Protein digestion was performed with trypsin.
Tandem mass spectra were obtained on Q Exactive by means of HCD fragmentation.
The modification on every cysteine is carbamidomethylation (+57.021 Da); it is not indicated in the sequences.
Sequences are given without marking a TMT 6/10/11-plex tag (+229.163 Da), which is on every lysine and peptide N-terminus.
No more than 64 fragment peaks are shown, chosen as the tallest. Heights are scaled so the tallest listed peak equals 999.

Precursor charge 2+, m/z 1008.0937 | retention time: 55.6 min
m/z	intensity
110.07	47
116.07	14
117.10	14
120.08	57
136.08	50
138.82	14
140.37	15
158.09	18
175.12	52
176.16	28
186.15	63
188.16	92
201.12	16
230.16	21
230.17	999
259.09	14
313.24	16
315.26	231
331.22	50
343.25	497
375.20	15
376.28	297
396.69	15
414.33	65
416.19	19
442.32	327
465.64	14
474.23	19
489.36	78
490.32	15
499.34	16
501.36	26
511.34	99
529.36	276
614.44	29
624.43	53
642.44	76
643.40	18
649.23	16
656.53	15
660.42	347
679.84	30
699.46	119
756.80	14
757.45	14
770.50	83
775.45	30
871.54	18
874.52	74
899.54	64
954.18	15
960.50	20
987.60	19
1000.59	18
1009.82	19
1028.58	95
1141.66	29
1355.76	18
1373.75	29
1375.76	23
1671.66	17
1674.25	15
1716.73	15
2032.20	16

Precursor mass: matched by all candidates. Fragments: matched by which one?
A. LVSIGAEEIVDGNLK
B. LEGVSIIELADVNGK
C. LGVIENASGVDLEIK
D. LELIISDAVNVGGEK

Select A (LVSIGAEEIVDGNLK). How many b and y ions match? 17 for A, 2 for B, 4 for C and 2 for D.

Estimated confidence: confident, 99%
Fragment matches: 201.12 is int. SI | 230.17 is cleaved tag | 259.09 is int. EE | 315.26 is a1 | 343.25 is b1 | 376.28 is y1 | 414.33 is a2 | 442.32 is b2 | 489.36 is y2 | 501.36 is a3 | 511.34 is b3-H2O | 529.36 is b3 | 614.44 is a4 | 624.43 is b4-H2O | 642.44 is b4 | 643.40 is y4-NH3 | 660.42 is y4 | 699.46 is b5 | 757.45 is y5-H2O | 770.50 is b6 | 775.45 is y5 | 871.54 is a7 | 874.52 is y6 | 899.54 is b7 | 987.60 is y7 | 1000.59 is a8 | 1028.58 is b8 | 1141.66 is b9 | 1355.76 is b11 | 1373.75 is y11